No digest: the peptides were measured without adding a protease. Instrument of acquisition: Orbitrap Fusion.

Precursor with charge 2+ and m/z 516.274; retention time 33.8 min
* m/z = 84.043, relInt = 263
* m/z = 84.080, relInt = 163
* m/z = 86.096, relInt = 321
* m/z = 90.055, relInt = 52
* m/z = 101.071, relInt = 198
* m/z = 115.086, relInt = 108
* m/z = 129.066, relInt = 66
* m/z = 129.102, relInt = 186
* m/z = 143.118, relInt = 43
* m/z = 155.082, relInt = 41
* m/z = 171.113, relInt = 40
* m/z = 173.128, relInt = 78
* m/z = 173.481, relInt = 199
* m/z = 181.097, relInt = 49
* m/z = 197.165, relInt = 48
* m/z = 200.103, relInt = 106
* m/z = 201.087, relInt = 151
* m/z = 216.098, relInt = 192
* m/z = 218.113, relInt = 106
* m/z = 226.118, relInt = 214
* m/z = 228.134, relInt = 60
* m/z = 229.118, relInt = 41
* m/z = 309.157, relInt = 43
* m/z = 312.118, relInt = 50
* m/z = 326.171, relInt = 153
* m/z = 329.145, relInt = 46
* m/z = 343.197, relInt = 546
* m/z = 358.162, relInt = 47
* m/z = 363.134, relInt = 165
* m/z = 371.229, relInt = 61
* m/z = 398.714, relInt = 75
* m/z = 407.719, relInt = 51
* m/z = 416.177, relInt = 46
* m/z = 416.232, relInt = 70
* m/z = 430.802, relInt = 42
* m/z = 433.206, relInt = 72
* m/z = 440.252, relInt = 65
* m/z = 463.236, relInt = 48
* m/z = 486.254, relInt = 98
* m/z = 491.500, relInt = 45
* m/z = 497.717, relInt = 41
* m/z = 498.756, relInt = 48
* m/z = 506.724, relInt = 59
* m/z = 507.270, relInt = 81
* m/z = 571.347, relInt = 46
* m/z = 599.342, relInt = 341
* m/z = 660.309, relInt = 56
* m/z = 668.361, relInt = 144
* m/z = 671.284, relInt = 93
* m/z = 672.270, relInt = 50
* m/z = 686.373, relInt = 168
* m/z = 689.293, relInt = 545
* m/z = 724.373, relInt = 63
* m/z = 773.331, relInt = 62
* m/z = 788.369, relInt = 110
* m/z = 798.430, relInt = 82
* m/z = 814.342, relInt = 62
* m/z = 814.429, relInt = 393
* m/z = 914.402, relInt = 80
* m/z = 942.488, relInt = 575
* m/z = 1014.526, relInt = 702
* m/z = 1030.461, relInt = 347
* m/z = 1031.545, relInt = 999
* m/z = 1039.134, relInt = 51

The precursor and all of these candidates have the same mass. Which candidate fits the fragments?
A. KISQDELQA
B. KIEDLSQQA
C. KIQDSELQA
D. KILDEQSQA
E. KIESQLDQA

B, peptide KIEDLSQQA. Matches among the b and y ions: 5 for A, 10 for B, 5 for C, 7 for D and 6 for E.

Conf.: firm, 99%
Assignments:
y1: 90.055
y2: 218.113
y4: 433.206
b3: 371.229
b4: 486.254
b5: 599.342
b6: 686.373
b7: 814.429
b7++: 407.719
b8: 942.488
y2-H2O: 200.103
y2-NH3: 201.087
y3-NH3: 329.145
y4-NH3: 416.177
y7-NH3: 773.331
b6-H2O: 668.361
b7-H2O++: 398.714
b8-NH3++: 463.236
a5: 571.347
precursor-H2O++: 507.270
int. IED: 358.162
imm(E-H2O): 84.043
imm(K-NH3): 84.080
imm(L/I): 86.096
imm(Q): 101.071